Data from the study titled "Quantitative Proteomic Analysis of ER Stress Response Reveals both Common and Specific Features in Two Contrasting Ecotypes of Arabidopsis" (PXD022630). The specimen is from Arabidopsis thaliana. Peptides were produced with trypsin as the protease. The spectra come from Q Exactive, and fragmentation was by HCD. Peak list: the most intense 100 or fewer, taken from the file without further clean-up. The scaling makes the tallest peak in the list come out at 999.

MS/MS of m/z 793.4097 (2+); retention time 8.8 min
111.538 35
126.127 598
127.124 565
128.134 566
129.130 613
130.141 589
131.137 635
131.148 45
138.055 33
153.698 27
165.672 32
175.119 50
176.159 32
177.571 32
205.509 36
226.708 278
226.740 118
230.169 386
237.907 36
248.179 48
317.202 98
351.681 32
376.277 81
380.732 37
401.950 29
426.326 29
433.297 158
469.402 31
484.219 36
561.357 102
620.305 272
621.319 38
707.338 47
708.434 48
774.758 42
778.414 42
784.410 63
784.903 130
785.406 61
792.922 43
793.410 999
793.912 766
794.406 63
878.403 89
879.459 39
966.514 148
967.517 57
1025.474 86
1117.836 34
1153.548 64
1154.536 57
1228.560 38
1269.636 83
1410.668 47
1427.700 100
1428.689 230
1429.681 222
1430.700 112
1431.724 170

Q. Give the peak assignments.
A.
- 376.277: y1
- 433.297: y2
- 561.357: y3
- 708.434: y4
- 966.514: y7
- 1269.636: y10
- 317.202: b1
- 620.305: b4
- 707.338: b5
- 878.403: b7
- 1025.474: b8
- 1153.548: b9
- 784.410: parent-H2O 2+
- 784.903: parent-NH3 2+
- 793.410: parent 2+
- 230.169: intact tag
- 126.127: reporter
- 127.124: reporter
- 128.134: reporter
- 129.130: reporter
- 130.141: reporter
- 131.137: reporter
- 131.148: reporter
- 621.319: b4 iso1
- 785.406: parent-NH3 2+ iso1
- 793.912: parent 2+ iso1
- 794.406: parent 2+ iso2
- 967.517: y7 iso1
- 1154.536: b9 iso1

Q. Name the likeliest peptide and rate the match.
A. [TMT6plex]-SSTDSGNFQGK[TMT6plex], probability 99%